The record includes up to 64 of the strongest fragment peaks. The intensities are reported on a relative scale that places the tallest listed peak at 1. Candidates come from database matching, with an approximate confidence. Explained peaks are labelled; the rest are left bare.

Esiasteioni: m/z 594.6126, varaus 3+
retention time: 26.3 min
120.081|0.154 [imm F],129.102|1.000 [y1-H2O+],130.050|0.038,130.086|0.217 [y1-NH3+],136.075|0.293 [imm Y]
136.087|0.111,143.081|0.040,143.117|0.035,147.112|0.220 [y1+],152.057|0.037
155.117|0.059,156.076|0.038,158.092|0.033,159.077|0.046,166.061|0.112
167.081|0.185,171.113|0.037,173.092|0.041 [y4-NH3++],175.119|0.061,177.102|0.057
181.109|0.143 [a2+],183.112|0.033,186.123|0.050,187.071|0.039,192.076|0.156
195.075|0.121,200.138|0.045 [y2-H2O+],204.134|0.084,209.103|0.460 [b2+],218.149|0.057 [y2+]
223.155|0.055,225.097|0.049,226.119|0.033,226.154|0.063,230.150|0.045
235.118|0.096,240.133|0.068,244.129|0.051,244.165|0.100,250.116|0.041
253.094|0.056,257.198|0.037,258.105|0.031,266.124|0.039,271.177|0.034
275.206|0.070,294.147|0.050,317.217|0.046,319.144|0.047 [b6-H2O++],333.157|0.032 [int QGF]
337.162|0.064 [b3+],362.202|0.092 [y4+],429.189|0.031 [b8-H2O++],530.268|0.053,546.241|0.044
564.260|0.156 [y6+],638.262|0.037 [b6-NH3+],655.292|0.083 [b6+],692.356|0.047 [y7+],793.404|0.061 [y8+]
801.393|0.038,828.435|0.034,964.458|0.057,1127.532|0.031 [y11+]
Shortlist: {"AHQGFNYGNTKSDGSAK": 0.99}
PTMs: none
Molecular formula: C75H112N24O27
Calculated mass: 1780.8129 Da
Bonds covered: 9 of 16
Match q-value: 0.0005
Precursor neutral mass: 1780.816 Da
Cleavage: one end was not made by the enzyme
Residues whose order the peaks leave open: A1-H2, G4-N6, Y7-N9, S12-D13, G14-S15

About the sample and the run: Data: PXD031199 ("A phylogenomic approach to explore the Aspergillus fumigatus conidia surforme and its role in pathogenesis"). Digestion enzyme: trypsin. Tandem mass spectra were obtained on Q Exactive HF.